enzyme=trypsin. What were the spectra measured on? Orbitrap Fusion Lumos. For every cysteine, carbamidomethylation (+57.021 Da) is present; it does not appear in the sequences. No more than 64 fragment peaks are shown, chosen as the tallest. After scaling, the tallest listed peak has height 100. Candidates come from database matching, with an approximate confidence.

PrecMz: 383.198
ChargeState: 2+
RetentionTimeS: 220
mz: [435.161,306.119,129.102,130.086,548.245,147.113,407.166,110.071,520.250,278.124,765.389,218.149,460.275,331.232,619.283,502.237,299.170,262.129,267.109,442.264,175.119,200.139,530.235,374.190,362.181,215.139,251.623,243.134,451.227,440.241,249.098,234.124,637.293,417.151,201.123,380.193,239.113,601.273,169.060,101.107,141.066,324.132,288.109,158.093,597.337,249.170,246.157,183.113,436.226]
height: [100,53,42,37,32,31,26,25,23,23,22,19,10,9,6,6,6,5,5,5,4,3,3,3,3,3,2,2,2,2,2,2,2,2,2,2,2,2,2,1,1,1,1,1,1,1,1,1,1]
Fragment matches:
147.113	y1
218.149	y2
331.232	y3
460.275	y4
597.337	y5
299.170	y5++
169.060	b2
306.119	b3
435.161	b4
548.245	b5
619.283	b6
129.102	y1-H2O
130.086	y1-NH3
200.139	y2-H2O
201.123	y2-NH3
442.264	y4-H2O
288.109	b3-H2O
417.151	b4-H2O
530.235	b5-H2O
601.273	b6-H2O
141.066	a2
278.124	a3
407.166	a4
520.250	a5
374.190	precursor-H2O++
765.389	precursor
215.139	int(EL-CO)
239.113	int(HE-CO)
243.134	int(EL)
249.098	int(HE-H2O)
267.109	int(HE)
324.132	int(GHE)
362.181	int(HEL-H2O)
380.193	int(HEL)
451.227	int(HELA)
101.107	K immonium
110.071	H immonium
Possible peptides:
- (pyro)-QGHELAK (near certain)
Mods: cyclisation to pyroglutamate on the N-terminus | Elemental formula: C33H52N10O11 | Monoisotopic mass: 764.3817 Da | Matched intensity: 95% | Order not fixed by the main ion series: Q1-G2